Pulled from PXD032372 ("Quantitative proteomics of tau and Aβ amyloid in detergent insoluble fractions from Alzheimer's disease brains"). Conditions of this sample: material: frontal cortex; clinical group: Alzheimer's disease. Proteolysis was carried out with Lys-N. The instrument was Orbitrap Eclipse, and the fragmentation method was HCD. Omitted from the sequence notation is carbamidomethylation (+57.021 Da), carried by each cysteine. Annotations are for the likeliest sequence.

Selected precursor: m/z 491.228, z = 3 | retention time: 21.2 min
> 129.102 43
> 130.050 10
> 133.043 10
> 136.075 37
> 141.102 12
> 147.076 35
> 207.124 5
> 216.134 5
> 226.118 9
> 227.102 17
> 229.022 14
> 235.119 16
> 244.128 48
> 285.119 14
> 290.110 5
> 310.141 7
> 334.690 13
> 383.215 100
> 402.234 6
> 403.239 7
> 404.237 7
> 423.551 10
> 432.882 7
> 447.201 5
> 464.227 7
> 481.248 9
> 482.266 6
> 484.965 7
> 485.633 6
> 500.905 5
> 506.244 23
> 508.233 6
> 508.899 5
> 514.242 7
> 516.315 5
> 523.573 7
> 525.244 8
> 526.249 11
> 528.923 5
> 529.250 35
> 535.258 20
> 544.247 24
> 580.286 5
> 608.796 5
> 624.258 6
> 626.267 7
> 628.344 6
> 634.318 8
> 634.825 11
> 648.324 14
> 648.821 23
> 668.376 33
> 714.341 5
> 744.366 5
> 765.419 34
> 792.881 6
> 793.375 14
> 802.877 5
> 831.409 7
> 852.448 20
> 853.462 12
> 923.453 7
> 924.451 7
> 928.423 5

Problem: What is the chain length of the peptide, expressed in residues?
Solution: The peptide has 12 residues.

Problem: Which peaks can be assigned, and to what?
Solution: {"immonium Y": 136.075, "y1": 147.076, "y4": 544.247, "y1-NH3": 130.050, "immonium C(cam)": 133.043, "b4": 481.248, "b2-NH3": 226.118, "b4-NH3": 464.227, "y2": 310.141, "y7": 831.409, "b5-NH3": 624.258, "y6": 744.366, "y3": 447.201, "b8": 928.423}

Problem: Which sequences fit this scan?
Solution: KNTHCSSLPHYQ (99%)

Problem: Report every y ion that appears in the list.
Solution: y1, y2, y3, y4, y6 and y7.

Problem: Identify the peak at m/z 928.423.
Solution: mz=928.423; ion=b8; description=the first 8 residues (KNTHCSSL), charge 1+

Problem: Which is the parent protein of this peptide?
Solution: Matrin-3 (MATR3, P43243), residues 817 to 828.

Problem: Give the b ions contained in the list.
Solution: b4 and b8.